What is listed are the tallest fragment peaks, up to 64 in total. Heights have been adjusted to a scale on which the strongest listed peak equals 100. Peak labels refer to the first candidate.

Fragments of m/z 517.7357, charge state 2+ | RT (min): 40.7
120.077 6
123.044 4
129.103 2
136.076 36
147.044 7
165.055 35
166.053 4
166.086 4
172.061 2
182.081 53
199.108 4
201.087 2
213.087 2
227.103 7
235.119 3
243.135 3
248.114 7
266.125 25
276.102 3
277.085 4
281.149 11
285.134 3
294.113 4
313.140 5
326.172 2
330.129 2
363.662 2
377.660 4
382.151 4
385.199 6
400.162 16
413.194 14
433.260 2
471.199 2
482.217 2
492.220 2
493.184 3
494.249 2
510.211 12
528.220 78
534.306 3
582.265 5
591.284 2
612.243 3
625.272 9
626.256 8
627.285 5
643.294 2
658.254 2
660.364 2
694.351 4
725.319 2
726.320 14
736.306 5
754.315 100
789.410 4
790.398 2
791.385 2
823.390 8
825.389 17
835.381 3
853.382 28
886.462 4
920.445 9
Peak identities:
m/z 754.315: b_7
m/z 528.220: b_5
m/z 182.081: y_1
m/z 136.076: imm(Y)
m/z 853.382: b_8
m/z 266.125: b_3
m/z 825.389: a_8
m/z 400.162: internal HFD
m/z 413.194: b_4
m/z 726.320: a_7
m/z 510.211: b_5-H2O
m/z 281.149: y_2
m/z 625.272: b_6
m/z 227.103: internal PE
m/z 248.114: b_3-H2O
m/z 385.199: a_4
m/z 736.306: b_7-H2O
m/z 313.140: b_6++
m/z 377.660: b_7++
m/z 199.108: internal PE-CO
m/z 285.134: internal HF
m/z 213.087: internal DP
m/z 471.199: internal AHFD
m/z 326.172: internal PEV
Possible sequences:
- GAHFDPEVY (99%)
Modified residues: none
Formula: C48H63N11O15
Theoretical neutral mass: 1033.4505 Da
Error: +6.1 ppm
Intensity explained: 73%
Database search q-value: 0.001
Protein's organism: Homo sapiens
Observed mass: 1033.457 Da
Order taken from the database: G1-H3

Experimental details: The sample is from Homo sapiens. Sample details: strain: C1R.B*35:01; material: B-lymphoblastoid cells; genotype: transfected with HLA-B*35:01; treatment: uninfected; extract: HLA class I peptides immunopurified with W6/32 antibody; fraction: pool 6. Enzyme: none (no digestion step). The instrument used was Q Exactive.